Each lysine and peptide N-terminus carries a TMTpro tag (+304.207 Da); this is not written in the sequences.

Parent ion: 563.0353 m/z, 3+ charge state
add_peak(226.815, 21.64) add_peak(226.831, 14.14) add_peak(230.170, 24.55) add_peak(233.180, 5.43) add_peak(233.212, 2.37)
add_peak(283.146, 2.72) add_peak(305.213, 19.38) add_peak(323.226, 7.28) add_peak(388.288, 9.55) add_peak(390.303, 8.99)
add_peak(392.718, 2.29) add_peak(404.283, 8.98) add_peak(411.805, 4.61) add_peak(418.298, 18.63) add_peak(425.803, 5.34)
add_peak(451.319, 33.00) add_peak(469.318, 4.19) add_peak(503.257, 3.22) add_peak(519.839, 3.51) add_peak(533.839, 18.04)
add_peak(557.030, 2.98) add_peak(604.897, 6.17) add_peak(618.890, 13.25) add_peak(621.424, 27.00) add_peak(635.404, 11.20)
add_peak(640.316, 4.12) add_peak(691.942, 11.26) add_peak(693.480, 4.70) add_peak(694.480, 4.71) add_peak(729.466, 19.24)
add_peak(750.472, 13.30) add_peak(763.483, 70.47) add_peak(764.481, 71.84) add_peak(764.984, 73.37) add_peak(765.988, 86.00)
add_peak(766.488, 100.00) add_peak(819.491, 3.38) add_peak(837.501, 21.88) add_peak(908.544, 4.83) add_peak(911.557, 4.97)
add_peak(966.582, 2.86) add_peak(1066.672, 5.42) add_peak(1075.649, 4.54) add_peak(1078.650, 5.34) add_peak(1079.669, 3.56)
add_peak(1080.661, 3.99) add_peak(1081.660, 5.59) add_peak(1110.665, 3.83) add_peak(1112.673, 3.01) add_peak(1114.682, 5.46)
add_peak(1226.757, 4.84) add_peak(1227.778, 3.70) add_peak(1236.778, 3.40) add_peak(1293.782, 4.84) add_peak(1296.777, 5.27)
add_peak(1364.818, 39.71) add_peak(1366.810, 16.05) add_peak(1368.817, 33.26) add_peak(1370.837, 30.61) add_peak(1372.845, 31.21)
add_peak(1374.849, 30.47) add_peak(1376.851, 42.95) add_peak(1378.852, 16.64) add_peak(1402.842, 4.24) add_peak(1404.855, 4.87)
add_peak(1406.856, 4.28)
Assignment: LKSEGIK
ID confidence: highly likely
Mods: only the fixed ones
Molecular formula: C58[13C]21H138N12[15N]6O20
Calculated monoisotopic mass: 1686.0861 Da
Precursor error: -1.2 ppm
Explained intensity: 19%
Cleavages seen: 5 of 6
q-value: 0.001
Protein's organism: Bdellovibrio bacteriovorus
Order taken from the database: G5-I6
Ions assigned:
305.21: intact tag
390.30: a1
418.30: b1
425.80: b2++
451.32: y1
469.32: b3++
533.84: b4++
557.03: p-H2O+++
618.89: b6++
621.42: y3
635.40: y6++
750.47: y4
819.49: y5-H2O
837.50: y5
1066.67: b4
1236.78: b6

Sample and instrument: The sample was sourced from Bdellovibrio bacteriovorus HD100. Sample details: strain: HD100 and K-12 MG1655; material: cell pellet; genotype: wild type; medium: Ca/HEPES buffer. Protein cleavage by trypsin. Data acquired on Orbitrap Fusion Lumos.